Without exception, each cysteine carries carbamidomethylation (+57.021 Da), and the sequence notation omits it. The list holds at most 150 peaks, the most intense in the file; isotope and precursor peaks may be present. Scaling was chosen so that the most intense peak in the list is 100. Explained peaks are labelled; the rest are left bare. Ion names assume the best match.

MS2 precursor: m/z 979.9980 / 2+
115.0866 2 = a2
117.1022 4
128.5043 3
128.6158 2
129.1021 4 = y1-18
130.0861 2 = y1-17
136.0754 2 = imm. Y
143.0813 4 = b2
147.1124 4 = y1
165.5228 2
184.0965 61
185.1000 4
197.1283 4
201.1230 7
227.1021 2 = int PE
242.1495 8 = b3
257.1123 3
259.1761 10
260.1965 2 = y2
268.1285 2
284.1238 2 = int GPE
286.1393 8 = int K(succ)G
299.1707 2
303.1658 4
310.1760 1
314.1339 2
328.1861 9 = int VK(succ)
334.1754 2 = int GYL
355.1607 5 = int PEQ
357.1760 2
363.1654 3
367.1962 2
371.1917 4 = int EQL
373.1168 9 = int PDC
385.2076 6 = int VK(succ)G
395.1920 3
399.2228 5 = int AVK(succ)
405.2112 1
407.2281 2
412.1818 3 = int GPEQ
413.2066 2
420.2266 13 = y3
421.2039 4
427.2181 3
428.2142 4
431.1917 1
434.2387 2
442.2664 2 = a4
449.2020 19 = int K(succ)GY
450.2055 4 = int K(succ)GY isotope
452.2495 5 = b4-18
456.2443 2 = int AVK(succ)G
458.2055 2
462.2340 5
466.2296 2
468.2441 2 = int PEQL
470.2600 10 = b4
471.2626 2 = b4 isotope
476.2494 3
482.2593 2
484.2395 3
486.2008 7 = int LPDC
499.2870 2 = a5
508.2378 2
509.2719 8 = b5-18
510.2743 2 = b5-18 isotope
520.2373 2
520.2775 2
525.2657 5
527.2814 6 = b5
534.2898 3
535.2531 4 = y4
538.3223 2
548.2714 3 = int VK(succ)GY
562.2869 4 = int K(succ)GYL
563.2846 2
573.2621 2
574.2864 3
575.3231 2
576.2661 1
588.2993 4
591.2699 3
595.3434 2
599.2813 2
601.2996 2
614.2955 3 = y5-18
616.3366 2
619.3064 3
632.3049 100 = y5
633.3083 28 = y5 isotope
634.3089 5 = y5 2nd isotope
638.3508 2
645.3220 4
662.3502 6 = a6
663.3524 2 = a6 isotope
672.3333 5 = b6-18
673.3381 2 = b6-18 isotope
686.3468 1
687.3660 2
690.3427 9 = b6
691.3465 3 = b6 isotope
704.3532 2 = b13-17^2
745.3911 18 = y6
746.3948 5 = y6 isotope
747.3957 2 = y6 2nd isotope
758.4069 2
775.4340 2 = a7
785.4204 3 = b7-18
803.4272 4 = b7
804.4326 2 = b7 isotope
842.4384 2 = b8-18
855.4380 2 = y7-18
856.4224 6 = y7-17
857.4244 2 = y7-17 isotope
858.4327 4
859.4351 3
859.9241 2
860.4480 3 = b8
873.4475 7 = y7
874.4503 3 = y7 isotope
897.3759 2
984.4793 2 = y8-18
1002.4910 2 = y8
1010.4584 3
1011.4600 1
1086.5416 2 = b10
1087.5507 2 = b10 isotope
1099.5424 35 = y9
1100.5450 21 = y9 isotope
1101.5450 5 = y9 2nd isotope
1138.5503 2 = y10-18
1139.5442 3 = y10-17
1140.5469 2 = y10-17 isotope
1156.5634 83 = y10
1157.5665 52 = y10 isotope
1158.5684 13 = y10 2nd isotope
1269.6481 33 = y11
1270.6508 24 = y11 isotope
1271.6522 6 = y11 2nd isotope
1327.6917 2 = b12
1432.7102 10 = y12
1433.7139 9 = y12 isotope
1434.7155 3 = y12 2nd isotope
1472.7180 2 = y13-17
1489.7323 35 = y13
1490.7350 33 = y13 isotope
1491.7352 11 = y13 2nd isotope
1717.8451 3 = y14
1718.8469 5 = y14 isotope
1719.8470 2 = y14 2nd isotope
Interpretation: AAVK(succ)GYLGPEQLPDCLK
Confidence in the match: 90%
Theoretical neutral mass: 1957.9819 Da | Order not shown by the fragments: none

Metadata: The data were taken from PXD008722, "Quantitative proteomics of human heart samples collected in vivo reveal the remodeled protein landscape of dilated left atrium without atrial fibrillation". Taxonomy: Homo sapiens. Sample details: material: right atrium biopsy; clinical group: mitral valve regurgitation; fraction: 11. Protein digestion was performed with trypsin. MS2 spectra: HCD, acquired on Q Exactive.